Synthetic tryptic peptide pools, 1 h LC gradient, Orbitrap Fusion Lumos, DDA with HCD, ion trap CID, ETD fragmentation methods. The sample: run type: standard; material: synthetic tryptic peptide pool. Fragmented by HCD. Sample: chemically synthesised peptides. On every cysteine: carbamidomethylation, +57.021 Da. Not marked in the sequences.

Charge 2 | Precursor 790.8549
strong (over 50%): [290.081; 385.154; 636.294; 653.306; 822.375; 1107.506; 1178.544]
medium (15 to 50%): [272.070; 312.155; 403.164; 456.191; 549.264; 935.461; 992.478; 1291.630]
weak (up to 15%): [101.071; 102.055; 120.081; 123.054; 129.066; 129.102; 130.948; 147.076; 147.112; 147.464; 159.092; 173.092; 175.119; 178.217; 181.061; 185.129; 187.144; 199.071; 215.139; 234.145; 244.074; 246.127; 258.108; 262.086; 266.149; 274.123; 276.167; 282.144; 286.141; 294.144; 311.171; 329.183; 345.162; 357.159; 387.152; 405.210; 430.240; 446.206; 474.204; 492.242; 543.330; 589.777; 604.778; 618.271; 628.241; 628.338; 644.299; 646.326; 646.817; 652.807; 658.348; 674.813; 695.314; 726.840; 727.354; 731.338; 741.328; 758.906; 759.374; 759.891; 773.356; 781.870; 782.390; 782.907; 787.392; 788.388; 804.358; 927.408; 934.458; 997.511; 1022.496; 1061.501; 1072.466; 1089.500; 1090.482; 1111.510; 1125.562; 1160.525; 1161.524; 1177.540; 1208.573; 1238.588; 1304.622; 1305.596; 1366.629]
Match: ECLAN[+0.9840]GLWSGSETR
Match confidence: 0.99
Modified residues: deamidation on N5
Molecular formula: C65H101N19O25S
Calculated monoisotopic mass: 1579.6937 Da
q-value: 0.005
Precursor neutral mass: 1579.695 Da
Order not fixed by the main ion series: E1-C2
Explained peaks: y1 (175.119); y2 (276.167); y3 (405.210); y4 (492.242); y5 (549.264); y6 (636.294); y7 (822.375); y8 (935.461); y9 (992.478); y10 (1107.506); y11 (1178.544); y11++ (589.777); y12 (1291.630); b2 (290.081); b3 (403.164); b4 (474.204); y7-H2O (804.358); y10-NH3 (1090.482); y11-H2O (1160.525); y11-NH3 (1161.524); b2-H2O (272.070); b3-H2O (385.154); b4-H2O (456.191); b6-H2O (628.241); b7-H2O (741.328); b8-H2O (927.408); a1 (102.055); a2 (262.086); a4 (446.206); LA internal (185.129); CL-CO internal (246.127); CL internal (274.123); N[+0.9840]GL internal (286.141); CLA internal (345.162); Imm-W (159.092)